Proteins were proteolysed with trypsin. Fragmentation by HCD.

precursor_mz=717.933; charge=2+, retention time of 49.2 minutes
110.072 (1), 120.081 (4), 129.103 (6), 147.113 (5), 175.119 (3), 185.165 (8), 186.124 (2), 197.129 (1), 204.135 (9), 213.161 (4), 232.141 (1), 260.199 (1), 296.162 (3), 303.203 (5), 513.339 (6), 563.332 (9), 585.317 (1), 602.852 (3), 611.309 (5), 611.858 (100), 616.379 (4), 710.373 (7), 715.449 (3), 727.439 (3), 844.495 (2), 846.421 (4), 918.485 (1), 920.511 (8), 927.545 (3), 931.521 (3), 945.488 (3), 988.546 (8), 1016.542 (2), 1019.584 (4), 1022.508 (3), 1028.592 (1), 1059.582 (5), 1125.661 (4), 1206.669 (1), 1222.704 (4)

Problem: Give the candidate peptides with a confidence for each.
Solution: IVPPTSLDVPLVGK (0.99)

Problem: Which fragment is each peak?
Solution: {"y1-H2O": 129.103, "y1": 147.113, "a2": 185.165, "y2-H2O": 186.124, "internal-VP": 197.129, "y2": 204.135, "b2": 213.161, "internal-PPT": 296.162, "y3": 303.203, "y5": 513.339, "y11++": 563.332, "y12-H2O++": 602.852, "internal-PPTSLD": 611.309, "y12++": 611.858, "y7": 727.439, "y9": 927.545, "b10": 1019.584, "y10": 1028.592, "y11": 1125.661, "y12": 1222.704}

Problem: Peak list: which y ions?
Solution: y1, y2, y3, y5, y7, y9, y10, y11 and y12.